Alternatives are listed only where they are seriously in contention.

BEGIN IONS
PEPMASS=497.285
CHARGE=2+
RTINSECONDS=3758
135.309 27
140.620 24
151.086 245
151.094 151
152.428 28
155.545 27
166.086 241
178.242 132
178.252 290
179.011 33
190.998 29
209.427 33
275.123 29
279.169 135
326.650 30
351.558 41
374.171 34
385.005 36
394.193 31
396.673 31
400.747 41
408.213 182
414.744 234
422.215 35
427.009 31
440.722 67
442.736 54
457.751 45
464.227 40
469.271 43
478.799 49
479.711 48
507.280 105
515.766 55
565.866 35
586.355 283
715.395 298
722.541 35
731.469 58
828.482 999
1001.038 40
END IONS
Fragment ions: 166.09 = y1 | 279.17 = y2 | 408.21 = y3 | 507.28 = y4 | 586.36 = b6 | 715.40 = b7 | 828.48 = b8 | 414.74 = b8^2 | 469.27 = b5-H2O
Match: KSSAIVEIF 0.99
PTMs: none; Precursor neutral mass: 992.555 Da; Stretches of unproven order: K1-I5

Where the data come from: Organism(s): Homo sapiens. Sample details: material: CD34-enriched hematopoietic progenitor cells from mobilized blood; clinical group: benign (no hematological malignancy); extract: HLA class I peptides (W6/32 immunoaffinity); method: nano-LC-MS/MS, Orbitrap Fusion Lumos, CID, positive. Protease: none. These are CID spectra.